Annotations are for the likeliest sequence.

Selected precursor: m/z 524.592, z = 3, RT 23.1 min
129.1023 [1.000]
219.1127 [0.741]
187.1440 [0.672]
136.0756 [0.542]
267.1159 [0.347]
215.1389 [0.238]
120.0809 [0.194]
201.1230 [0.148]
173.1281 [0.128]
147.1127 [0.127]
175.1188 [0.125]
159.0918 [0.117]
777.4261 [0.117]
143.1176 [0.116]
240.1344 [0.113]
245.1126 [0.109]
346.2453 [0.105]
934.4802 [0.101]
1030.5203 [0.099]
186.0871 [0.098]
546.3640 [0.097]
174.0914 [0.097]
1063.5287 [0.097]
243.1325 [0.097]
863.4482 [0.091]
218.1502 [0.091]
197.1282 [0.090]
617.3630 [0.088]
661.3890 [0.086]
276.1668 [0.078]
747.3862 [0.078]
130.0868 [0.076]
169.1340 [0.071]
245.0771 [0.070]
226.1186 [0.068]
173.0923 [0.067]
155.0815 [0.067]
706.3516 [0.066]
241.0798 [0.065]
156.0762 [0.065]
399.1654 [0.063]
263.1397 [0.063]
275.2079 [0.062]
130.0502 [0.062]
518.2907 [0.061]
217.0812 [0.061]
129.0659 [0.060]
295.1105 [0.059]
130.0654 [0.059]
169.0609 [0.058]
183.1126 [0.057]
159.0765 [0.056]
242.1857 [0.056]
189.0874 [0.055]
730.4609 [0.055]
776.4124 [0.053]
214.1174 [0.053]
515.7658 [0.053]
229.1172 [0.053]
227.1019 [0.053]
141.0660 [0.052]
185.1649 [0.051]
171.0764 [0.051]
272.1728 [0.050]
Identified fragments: 147.1127 is y1, 218.1502 is y2, 346.2453 is y3, 546.3640 is y5, 661.3890 is y6, 776.4124 is y7, 863.4482 is y8, 934.4802 is y9, 1063.5287 is y10, 295.1105 is b2, 129.1023 is y1-H2O, 130.0868 is y1-NH3, 201.1230 is y2-NH3, 267.1159 is a2, 136.0756 is Imm-Y
Putative peptide: YMTIEASDDSLKAK 99%
PTMs: none | Chemical formula: C67H110N16O25S | Explained intensity: 37% | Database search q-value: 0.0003 | Source protein: Profilin (AA0117_g692, A0A177DVN9)

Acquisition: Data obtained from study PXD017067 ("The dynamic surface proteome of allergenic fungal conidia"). Conditions of this sample: organism: Alternaria alternata; material: resting conidia. Proteolysis: trypsin. Tandem mass spectra were obtained on Q Exactive.